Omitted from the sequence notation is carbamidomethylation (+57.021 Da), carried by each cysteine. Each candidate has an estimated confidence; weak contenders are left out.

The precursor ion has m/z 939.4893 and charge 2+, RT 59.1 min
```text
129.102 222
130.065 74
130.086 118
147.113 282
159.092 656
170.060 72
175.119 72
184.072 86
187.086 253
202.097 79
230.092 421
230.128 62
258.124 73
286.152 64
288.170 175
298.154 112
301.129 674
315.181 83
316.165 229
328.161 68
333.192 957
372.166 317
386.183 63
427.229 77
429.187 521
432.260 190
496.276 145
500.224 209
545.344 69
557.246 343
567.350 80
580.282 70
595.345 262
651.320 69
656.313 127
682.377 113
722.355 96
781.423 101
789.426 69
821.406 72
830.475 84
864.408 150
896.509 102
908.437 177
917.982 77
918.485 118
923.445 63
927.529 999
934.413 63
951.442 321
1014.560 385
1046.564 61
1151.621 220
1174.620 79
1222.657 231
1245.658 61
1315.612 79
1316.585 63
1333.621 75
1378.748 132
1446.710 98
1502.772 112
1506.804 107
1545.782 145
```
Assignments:
147.113 → y(1) +K
333.192 → y(2) +W
432.260 → y(3) +V
545.344 → y(4) +L
830.475 → y(7) +PST
927.529 → y(8) +P
1014.560 → y(9) +S
1151.621 → y(10) +H
1222.657 → y(11) +A
1378.748 → y(13) +GV
1506.804 → y(15) +GA
789.426 → y(16)²⁺ +A
230.092 → b(1) +[Carbamyl]-W
301.129 → b(2) +A
372.166 → b(3) +A
429.187 → b(4) +G
500.224 → b(5) +A
557.246 → b(6) +G
656.313 → b(7) +V
864.408 → b(9) +AH
951.442 → b(10) +S
1333.621 → b(14)
1446.710 → b(15) +L
1545.782 → b(16) +V
129.102 → y(1)-H2O
130.086 → y(1)-NH3
315.181 → y(2)-H2O
316.165 → y(2)-NH3
1315.612 → b(14)-H2O
202.097 → a(1)
923.445 → a(10)
496.276 → int(PPSTL)
595.345 → int(PPSTLV)
159.092 → immonium W
Best hit: [Carbamyl]-WAAGAGVAHSPPSTLVWK
Estimated confidence: confident
Modified residues: carbamylation on the N-terminus
Chemical formula: C87H128N24O23
Error: +3.0 ppm
Bond coverage: 15 of 17
Protein: Lamin-B2 (LMNB2, Q03252)
Position in protein: 532-549
Order not shown by the fragments: P12-T14

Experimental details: Sample origin: Homo sapiens. Experimental condition: clinical group: histologically normal; time: adult; material: natural killer cells; extract: basic reversed-phase peptide fractionation; method: basic reversed-phase fractionation, LTQ Orbitrap Elite; fraction: 25. For these spectra the fragmentation method was HCD.